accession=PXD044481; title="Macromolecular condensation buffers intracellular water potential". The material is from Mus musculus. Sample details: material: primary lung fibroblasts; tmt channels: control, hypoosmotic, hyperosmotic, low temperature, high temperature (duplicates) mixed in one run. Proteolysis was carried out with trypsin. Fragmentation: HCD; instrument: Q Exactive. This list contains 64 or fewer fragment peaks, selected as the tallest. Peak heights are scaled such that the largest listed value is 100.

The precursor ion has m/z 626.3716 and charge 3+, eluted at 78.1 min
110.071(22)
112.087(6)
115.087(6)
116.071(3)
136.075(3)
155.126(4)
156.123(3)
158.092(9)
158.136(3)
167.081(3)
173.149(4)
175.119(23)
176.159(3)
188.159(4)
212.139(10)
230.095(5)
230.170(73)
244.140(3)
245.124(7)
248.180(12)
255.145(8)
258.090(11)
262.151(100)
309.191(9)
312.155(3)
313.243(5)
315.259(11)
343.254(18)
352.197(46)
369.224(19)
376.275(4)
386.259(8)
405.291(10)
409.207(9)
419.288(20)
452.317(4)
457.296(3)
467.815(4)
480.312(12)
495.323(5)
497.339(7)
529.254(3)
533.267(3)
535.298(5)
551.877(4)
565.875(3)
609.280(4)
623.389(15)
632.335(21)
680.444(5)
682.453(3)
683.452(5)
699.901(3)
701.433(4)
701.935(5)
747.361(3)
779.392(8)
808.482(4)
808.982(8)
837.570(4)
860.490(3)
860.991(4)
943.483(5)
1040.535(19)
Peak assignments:
  175.119 y1
  262.151 y2
  533.267 y5
  632.335 y6
  747.361 y7
  943.483 y9
  1040.535 y10
  343.254 b1
  480.312 b2
  837.570 b3
  419.288 b3++
  467.815 b4++
  565.875 b6++
  623.389 b7++
  701.433 b9++
  808.482 b11++
  158.092 y1-NH3
  244.140 y2-H2O
  245.124 y2-NH3
  315.259 a1
  452.317 a2
  312.155 internal PVD
  409.207 internal PPVD
  495.323 internal HK[+229.1629]
  110.071 H immonium
  112.087 R-NH3 immonium
  230.170 whole tag
  701.935 b9++ 13C
Peptide: [+229.1629]-LHK[+229.1629]PPVDVGVDSR
Confidence in the match: 0.99
Competing matches: n/a
Explained intensity: 62%
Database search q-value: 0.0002
Organism: Mus musculus
Order not shown by the fragments: P5-V6, V10-D11